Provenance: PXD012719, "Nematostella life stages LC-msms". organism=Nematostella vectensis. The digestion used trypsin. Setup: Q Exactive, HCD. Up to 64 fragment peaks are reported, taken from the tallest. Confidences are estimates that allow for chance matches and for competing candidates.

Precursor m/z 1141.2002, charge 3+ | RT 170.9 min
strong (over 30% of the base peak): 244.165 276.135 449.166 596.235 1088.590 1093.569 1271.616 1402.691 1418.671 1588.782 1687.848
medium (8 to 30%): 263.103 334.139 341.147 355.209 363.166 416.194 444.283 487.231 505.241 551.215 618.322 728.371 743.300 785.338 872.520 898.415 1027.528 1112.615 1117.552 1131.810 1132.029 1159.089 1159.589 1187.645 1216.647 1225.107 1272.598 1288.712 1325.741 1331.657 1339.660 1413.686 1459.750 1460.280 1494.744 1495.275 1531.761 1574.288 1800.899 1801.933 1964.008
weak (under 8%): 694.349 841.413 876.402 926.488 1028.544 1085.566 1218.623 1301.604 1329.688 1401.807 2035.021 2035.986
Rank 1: DAFDFFTEMMPC[+57.0215]LHNYITVDTPAFISIPK with an M+1 precursor (confidence 0.55); other (confidence 0.45)
Assignments: y2 244.17, b3 334.14, y4 444.28, b4 449.17, b5 596.24, b6 743.30, internal PC[+57.0215]LHNY 785.34, y8 872.52, y10 1088.59, y19^2 1093.57, y20^2 1159.09, y20^2 iso1 1159.59, y12 1288.71, y23^2 1339.66, y13 1401.81